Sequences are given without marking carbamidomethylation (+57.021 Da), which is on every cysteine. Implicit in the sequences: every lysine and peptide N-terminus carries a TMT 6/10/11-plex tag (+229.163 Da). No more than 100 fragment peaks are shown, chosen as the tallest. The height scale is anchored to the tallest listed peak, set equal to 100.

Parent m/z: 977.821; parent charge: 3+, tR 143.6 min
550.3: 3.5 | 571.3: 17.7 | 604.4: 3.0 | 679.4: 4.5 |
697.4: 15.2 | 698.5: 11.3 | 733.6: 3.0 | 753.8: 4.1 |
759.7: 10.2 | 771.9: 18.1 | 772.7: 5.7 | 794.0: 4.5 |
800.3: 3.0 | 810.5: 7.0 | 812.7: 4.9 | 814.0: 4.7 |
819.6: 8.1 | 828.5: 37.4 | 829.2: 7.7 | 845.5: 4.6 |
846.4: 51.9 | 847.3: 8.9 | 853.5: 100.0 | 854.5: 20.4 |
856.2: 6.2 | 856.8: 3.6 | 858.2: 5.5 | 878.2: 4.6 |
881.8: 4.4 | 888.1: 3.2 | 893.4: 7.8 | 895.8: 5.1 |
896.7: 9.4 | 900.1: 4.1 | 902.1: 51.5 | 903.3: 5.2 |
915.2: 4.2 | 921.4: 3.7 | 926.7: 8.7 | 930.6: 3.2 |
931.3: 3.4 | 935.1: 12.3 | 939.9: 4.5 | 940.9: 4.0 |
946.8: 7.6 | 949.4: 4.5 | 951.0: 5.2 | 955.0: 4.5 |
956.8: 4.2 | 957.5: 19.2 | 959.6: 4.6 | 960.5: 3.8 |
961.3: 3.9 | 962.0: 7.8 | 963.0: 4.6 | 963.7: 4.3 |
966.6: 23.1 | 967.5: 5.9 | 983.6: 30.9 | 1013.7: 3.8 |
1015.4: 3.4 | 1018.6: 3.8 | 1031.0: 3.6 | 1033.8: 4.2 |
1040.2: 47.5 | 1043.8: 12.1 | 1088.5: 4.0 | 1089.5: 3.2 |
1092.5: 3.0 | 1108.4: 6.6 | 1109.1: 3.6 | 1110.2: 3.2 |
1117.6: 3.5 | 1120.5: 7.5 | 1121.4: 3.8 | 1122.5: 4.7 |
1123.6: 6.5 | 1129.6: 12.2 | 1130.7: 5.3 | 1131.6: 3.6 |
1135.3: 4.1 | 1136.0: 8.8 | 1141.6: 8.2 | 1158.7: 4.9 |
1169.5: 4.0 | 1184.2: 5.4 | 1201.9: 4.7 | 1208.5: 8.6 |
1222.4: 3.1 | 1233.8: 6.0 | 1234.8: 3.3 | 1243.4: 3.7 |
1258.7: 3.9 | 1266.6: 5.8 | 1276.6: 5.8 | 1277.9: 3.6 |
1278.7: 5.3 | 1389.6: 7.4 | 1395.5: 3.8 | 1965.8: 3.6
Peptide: CLGN(+0.98)GNPPPEEFLFYLPGQPEGIR, medium; or CLGNGN(+0.98)PPPEEFLFYLPGQPEGIR, very low
Protein match: CD166 antigen (ALCAM, Q13740); Position in protein: 270-293; Measured neutral mass: 2930.441 Da
Interpreted peaks for the first candidate: 571.3 -> y5, 771.9 -> b12 2+, 819.6 -> b13-H2O 2+, 828.5 -> b13 2+, 846.4 -> b6, 847.3 -> b6 13C, 853.5 -> y8, 854.5 -> y8 13C, 902.1 -> b14 2+, 966.6 -> y9, 967.5 -> y9 13C, 983.6 -> b15 2+, 1040.2 -> b16 2+, 1043.8 -> y18 2+, 1129.6 -> y10, 1130.7 -> y10 13C, 1258.7 -> y11-H2O, 1266.6 -> b10, 1276.6 -> y11

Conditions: The material is from Homo sapiens. Enzyme used for proteolysis: trypsin. Instrument: Orbitrap Fusion Lumos, CID. Fragment masses are of low resolution, good to about 0.5 m/z.